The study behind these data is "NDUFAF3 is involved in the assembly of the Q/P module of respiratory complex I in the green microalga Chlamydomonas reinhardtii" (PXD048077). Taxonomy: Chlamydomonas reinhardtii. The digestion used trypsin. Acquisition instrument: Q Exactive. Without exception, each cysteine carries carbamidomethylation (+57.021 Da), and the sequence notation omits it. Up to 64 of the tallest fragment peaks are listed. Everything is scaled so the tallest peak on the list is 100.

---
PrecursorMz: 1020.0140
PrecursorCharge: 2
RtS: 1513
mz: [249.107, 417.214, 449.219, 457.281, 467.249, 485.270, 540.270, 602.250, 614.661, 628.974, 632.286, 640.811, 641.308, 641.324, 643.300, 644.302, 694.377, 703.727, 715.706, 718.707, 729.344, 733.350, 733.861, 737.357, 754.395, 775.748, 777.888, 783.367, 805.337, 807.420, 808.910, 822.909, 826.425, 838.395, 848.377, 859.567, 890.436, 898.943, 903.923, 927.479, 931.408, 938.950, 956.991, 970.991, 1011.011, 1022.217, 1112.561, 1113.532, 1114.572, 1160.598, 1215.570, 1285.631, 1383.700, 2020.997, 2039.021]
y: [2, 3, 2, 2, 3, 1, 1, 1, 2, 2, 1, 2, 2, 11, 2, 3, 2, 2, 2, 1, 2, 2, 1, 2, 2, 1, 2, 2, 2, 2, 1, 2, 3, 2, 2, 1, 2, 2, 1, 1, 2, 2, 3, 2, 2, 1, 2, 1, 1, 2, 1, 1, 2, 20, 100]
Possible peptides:
1. ELIEAKNEADTAIYTTEK | probable
Mods: none
Molecular formula: C88H143N21O34
Precursor mass error: +1.4 ppm
Intensity explained: 58%
Backbone bonds with an ion: 6 of 17
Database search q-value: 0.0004
Protein match: Uncharacterized protein (CHLRE_09g393200v5, A0A2K3DDD4)
Protein positions: 563-580
Species: Chlamydomonas reinhardtii
Ion assignments: 2039.021 = prec, 467.249 = b4-H2O, 641.308 = y5, 807.420 = y7-H2O, 822.909 = b15-H2O²⁺, 898.943 = y16²⁺, 1011.011 = prec-H2O²⁺, 733.350 = y13-H2O²⁺, 1112.561 = y10, 890.436 = y16-NH3²⁺, 777.888 = y14²⁺, 737.357 = y6-NH3, 754.395 = y6, 485.270 = b4, 1113.532 = b10, 1285.631 = b12, 733.861 = y13-NH3²⁺, 927.479 = b8